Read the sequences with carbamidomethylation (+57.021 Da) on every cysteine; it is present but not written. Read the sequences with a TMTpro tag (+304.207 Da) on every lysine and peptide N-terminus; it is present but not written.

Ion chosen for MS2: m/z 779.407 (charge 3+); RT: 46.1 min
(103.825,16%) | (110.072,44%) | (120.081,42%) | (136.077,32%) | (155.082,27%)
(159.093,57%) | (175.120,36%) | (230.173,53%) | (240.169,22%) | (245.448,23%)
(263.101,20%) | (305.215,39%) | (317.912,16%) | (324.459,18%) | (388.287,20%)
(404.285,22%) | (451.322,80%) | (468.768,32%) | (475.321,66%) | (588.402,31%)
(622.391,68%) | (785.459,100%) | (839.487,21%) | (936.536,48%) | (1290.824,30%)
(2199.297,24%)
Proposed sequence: VAFYWEGNEPGETTK (confidence 0.99)
Formula: C95[13C]14H160N20[15N]4O32
Intensity explained: 64%
Backbone bonds with an ion: 7 of 14
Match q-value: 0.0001
Labelled peaks: 785.459: b4; 451.322: y1; 622.391: b3; 475.321: b2; 159.093: Imm-W; 936.536: y6; 120.081: Imm-F; 305.215: cleaved tag; 136.077: Imm-Y; 468.768: y6 2+; 155.082: int(PG); 404.285: b1; 839.487: y5

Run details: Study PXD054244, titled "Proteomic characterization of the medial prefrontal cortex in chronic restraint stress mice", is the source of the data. Taxonomy: Mus musculus. Sample conditions: material: medial prefrontal cortex. The protease here was trypsin. Run on Orbitrap Fusion Lumos.